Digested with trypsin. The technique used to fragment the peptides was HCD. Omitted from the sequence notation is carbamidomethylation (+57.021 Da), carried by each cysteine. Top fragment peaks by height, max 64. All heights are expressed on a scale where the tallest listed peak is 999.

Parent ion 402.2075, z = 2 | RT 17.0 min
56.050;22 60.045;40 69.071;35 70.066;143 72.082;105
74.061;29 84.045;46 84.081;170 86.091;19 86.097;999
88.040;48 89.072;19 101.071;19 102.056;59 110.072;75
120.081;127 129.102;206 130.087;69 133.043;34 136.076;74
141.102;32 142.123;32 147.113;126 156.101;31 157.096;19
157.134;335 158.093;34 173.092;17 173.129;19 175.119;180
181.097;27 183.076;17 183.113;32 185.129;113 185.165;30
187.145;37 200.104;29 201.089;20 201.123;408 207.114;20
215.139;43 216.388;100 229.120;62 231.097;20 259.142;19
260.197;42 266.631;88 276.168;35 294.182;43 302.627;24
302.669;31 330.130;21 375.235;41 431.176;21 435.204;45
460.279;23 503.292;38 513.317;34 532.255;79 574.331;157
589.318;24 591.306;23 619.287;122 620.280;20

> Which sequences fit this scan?
AISPMER 85% or ALSPMER 10%

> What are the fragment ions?
- 175.119: y1
- 435.204: y3
- 532.255: y4
- 266.631: y4++
- 619.287: y5
- 185.129: b2
- 158.093: y1-NH3
- 157.134: a2
- 173.129: int. IS-CO
- 183.113: int. IS-H2O
- 201.123: int. IS
- 60.045: Imm-S
- 70.066: Imm-P
- 84.045: Imm-E-H2O
- 86.097: Imm-L/I
- 102.056: Imm-E

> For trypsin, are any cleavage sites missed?
No site was missed.

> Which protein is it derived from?
4 Hydroxybutyrate coenzyme A transferase (EmuJ_000110800, A0A087VYX2), residues 230 to 236; the same sequence is also encoded elsewhere (other genes: 1).

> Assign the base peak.
m/z 86.097: Imm-L/I, the immonium ion of leucine or isoleucine.